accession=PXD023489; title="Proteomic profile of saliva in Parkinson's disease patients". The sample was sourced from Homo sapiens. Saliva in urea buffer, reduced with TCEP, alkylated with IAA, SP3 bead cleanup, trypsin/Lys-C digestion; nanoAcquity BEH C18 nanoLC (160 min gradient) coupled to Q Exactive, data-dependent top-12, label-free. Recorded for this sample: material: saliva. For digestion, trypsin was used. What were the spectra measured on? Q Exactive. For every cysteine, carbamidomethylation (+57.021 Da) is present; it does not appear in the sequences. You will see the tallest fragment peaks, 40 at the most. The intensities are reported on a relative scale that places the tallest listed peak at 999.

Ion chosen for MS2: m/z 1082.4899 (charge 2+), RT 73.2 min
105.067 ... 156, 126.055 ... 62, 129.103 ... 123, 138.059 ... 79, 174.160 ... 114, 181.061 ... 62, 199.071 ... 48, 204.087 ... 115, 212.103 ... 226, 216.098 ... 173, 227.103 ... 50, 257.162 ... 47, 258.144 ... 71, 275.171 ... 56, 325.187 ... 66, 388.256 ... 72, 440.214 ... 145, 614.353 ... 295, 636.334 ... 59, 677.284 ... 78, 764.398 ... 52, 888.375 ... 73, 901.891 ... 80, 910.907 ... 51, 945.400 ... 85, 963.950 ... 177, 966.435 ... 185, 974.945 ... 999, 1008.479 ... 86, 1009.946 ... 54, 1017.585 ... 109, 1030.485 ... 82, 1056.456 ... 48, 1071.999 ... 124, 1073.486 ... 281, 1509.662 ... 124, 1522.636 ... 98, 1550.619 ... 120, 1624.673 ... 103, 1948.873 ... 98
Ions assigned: 275.171 y(2); 388.256 y(3); 614.353 y(5); 1030.485 y(8); 1509.662 y(12); 1624.673 y(13); 1948.873 y(16); 974.945 y(16)^2+; 216.098 b(2); 1550.619 b(13); 945.400 b(16)^2+; 129.103 y(1)-H2O; 257.162 y(2)-H2O; 258.144 y(2)-NH3; 966.435 y(16)-NH3^2+; 199.071 b(2)-NH3; 1522.636 a(13); 1073.486 precursor-H2O^2+; 212.103 internal PN; 227.103 internal PE; 325.187 internal PNL; 440.214 internal PNLD
Sequence: SQPNLDTCAFHEQPELQK, carrying a sodium ion in place of a proton (+21.982 Da) at an undetermined site (possible)
Measured neutral mass: 2162.965 Da